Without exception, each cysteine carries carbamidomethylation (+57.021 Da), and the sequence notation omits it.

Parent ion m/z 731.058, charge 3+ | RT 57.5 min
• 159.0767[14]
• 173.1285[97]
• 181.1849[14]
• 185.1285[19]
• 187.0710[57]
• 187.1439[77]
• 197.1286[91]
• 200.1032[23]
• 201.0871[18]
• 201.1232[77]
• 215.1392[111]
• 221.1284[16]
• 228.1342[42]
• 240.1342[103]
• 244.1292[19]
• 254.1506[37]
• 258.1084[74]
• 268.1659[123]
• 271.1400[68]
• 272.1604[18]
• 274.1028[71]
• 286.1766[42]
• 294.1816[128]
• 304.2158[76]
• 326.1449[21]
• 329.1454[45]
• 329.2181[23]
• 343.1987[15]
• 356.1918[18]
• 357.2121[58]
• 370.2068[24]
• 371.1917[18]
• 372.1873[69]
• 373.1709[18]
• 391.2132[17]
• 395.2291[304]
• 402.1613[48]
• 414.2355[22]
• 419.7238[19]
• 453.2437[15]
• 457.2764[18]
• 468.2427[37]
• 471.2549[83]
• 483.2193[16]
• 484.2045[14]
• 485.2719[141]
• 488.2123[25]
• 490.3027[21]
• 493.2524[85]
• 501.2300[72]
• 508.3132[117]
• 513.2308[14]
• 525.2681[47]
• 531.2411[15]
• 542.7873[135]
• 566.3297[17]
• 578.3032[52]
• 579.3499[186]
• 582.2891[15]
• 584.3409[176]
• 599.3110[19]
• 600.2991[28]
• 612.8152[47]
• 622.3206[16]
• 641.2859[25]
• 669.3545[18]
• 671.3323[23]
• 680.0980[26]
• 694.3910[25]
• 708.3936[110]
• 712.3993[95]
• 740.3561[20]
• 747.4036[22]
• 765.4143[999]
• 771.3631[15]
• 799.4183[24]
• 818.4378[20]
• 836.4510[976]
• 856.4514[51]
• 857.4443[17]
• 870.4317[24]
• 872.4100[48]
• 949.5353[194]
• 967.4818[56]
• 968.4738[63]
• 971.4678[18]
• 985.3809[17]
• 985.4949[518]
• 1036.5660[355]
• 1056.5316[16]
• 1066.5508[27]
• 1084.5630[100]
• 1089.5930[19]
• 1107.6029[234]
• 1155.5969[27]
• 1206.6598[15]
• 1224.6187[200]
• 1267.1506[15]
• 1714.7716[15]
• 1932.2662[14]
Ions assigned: {"294.1816": "y2", "395.2291": "y3", "508.3132": "y4", "579.3499": "y5", "708.3936": "y6", "765.4143": "y7", "836.4510": "y8", "949.5353": "y9", "1036.5660": "y10", "1107.6029": "y11", "215.1392": "b2", "286.1766": "b3", "357.2121": "b4", "485.2719": "b5", "584.3409": "b6", "712.3993": "b7", "856.4514": "b9", "985.4949": "b10", "1084.5630": "b11", "1155.5969": "b12", "490.3027": "y4-H2O", "747.4036": "y7-H2O", "818.4378": "y8-H2O", "1089.5930": "y11-H2O", "197.1286": "b2-H2O", "268.1659": "b3-H2O", "468.2427": "b5-NH3", "566.3297": "b6-H2O", "694.3910": "b7-H2O", "967.4818": "b10-H2O", "968.4738": "b10-NH3", "1066.5508": "b11-H2O", "1224.6187": "b13-H2O", "187.1439": "a2", "329.2181": "a4", "457.2764": "a5", "159.0767": "internal-AS", "173.1285": "internal-SL-CO", "185.1285": "internal-LA", "187.0710": "internal-GE", "200.1032": "internal-AQ", "201.0871": "internal-EA", "201.1232": "internal-SL", "228.1342": "internal-QV", "244.1292": "internal-TAA", "254.1506": "internal-ASL-H2O", "258.1084": "internal-AGE", "271.1400": "internal-AAQ", "272.1604": "internal-ASL", "274.1028": "internal-SGE", "329.1454": "internal-AGEA", "343.1987": "internal-ASLA", "356.1918": "internal-QVQ", "370.2068": "internal-AAQV", "371.1917": "internal-LAGE", "372.1873": "internal-TAAQ", "373.1709": "internal-SGEV", "402.1613": "internal-QSGE"}
Match: ITAAQVQSGEVASLAGEALTFK (very strong, 99%)
Modifications: none
Elemental formula: C96H159N25O33
Theoretical neutral mass: 2190.1532 Da
Backbone bonds with an ion: 18 of 21
Source protein: Protein sll1483 (sll1483, P74615)
Stretches of unproven order: I1-T2, S8-G9, F21-K22

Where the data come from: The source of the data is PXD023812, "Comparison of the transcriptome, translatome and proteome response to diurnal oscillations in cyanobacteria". The sample originates from Synechocystis sp. PCC 6803 substr. GT-I. Experimental condition: strain: PCC 6803 substrain GT-I; material: cells; medium: BG-11; setting: turbidostat photobioreactor, artificial day-night light regime, 7% CO2. Digested with trypsin. Peptides were fragmented with HCD and the spectra were recorded on Q Exactive HF.